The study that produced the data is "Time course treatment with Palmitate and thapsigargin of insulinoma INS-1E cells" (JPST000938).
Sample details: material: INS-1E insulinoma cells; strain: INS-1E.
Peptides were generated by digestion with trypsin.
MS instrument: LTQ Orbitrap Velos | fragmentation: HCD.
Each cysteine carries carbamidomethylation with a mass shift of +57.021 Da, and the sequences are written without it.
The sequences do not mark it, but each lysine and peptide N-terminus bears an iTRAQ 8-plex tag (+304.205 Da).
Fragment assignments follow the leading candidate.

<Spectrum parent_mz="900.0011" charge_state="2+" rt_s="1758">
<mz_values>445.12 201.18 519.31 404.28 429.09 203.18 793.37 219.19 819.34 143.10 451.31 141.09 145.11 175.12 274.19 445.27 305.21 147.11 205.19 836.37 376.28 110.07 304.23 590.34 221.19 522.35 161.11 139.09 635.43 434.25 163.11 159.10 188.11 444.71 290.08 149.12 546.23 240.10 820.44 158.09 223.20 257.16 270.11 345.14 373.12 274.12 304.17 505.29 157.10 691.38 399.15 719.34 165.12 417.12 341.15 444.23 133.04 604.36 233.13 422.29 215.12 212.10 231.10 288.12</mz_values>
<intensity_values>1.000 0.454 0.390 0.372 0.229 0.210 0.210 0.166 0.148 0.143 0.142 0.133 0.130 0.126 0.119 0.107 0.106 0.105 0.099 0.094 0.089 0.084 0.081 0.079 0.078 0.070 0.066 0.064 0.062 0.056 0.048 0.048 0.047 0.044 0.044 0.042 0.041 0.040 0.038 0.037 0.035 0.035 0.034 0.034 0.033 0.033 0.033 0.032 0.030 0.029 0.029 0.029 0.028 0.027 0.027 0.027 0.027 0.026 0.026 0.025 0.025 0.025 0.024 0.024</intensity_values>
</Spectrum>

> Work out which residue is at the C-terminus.
K, lysine.

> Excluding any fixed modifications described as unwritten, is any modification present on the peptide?
No, none.

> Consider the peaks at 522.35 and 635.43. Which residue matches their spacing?
The difference is 113.08, which corresponds to leucine or isoleucine (L/I), residue mass 113.08.

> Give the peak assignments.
{"y1 +K": 451.31, "y2 +A": 522.35, "y3 +L": 635.43, "b1 +V": 404.28, "b2 +D": 519.31, "b3 +A": 590.34, "b4 +T": 691.38, "b5 +E": 820.44, "a1": 376.28, "int(DAT-18)": 270.11, "int(DAT)": 288.12, "int(QTD)": 345.14, "whole tag": 305.21}

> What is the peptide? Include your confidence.
VDATEQTDLAK - 0.99

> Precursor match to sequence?
The calculated value is m/z 900.0040, and the resulting error is -3.2 ppm.

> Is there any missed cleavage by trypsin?
Missed cleavages: none.

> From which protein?
Protein disulfide-isomerase A4 (Pdia4, P38659, Rattus norvegicus), residues 233 to 243.